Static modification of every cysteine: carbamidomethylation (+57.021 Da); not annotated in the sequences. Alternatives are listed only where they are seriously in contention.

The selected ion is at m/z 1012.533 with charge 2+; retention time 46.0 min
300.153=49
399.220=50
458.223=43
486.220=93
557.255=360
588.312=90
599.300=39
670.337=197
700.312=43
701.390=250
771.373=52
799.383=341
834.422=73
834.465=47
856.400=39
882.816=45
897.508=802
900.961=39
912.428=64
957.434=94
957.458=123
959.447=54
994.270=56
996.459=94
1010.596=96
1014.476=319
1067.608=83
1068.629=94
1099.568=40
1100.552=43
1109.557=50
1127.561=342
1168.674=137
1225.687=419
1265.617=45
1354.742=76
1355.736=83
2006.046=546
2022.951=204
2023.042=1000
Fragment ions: 300.15 [AVE internal], 458.22 [a5], 486.22 [b5], 557.26 [b6], 588.31 [y6], 670.34 [b7], 701.39 [y7], 799.38 [b8], 834.47 [y17²⁺], 856.40 [b9], 897.51 [y9], 957.46 [b10], 996.46 [b11-H2O], 1010.60 [y10], 1014.48 [b11], 1067.61 [y11], 1099.57 [a12], 1109.56 [b12-H2O], 1127.56 [b12], 1168.67 [y12], 1225.69 [y13], 1354.74 [y14], 1355.74 [y14 M+1]
Putative peptide: ADAVEALEGTGIPVIADGGIR (99%)
Modifications: none; Elemental formula: C87H146N24O31; Theoretical neutral mass: 2023.0586 Da; Matched intensity: 62%; Cleavages seen: 11 of 20; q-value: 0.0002; Protein: Inosine-5'-monophosphate dehydrogenase (guaB, P0ADG8); Location: 322-342; Observed mass: 2023.051 Da; Termini: one end was not made by the enzyme; Order taken from the database: A1-V4, P13-V14, A16-R21

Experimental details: Species in the dataset: Saccharomyces cerevisiae and Escherichia coli str. K-12 substr. W3110. The study develops a workflow to enrich newly synthesised proteins labelled by BONCAT (azidohomoalanine) using click chemistry and streptavidin affinity capture for metaproteomics. It was tested on a mixture of AHA-labelled E. coli shifted from glucose to lactose and unlabelled yeast. It was then applied to a laboratory biogas reactor community shifted from glucose to ethanol. Sample details: extract: newly synthesised protein eluate (amino acid-blocked streptavidin beads). The proteins had been digested by trypsin. The spectra were recorded on Bruker Daltonics timsTOF series.